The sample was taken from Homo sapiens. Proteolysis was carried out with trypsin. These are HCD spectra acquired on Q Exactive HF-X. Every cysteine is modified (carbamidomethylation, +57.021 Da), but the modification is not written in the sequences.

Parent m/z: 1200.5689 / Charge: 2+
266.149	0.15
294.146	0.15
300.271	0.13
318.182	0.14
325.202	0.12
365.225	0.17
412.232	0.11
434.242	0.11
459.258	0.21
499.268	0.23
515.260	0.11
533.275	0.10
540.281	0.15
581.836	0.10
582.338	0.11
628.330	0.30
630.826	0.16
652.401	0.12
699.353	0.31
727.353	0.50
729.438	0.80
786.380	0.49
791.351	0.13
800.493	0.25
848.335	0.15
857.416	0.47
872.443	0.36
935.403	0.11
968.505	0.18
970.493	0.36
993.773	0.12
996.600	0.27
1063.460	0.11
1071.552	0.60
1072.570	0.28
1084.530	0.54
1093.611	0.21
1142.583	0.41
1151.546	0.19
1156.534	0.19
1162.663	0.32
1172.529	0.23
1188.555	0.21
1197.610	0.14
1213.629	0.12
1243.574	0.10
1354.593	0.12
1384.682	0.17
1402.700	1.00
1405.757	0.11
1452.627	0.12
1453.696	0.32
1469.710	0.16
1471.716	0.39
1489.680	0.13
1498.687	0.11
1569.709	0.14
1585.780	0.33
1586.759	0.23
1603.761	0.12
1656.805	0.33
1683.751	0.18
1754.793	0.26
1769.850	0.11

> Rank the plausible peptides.
GFLGASLANS(ph)PYATLASAESSSSK(+4)
Assignment confidence: very strong

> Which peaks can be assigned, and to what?
1402.700 y14; 1071.552 y11; 786.380 y8; 857.416 y9; 1142.583 y12; 1471.716 y15-H3PO4; 970.493 y10; 1585.780 y16-H3PO4; 1656.805 y17-H3PO4; 699.353 y7; 1754.793 y17; 499.268 y5; 1683.751 y16; 1384.682 y14-H2O; 1569.709 y15; 318.182 b3; 325.202 y3; 515.260 b6-H2O; 412.232 y4; 533.275 b6

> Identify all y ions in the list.
y3, y4, y5, y7, y8, y9, y10, y11, y12, y14, y15, y16 and y17.